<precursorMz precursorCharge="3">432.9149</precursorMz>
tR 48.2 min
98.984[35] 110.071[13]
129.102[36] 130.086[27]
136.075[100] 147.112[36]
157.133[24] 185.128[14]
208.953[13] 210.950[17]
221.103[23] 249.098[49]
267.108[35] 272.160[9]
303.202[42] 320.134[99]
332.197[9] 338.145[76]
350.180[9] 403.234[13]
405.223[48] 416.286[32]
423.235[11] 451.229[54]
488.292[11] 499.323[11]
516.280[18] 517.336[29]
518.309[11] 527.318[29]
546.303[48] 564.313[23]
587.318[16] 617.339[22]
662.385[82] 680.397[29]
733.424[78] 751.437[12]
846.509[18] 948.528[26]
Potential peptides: none found

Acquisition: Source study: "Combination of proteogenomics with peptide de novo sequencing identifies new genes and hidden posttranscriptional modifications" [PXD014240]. Taxonomy: Sordaria macrospora. Recorded for this sample: strain: R19027 (wild type); genotype: wild type; genome: PRJNA391581; material: mycelium; time: 7 days; medium: BMM liquid medium; method: trypsin digestion, pH 8. The protein sample was treated with trypsin for digestion.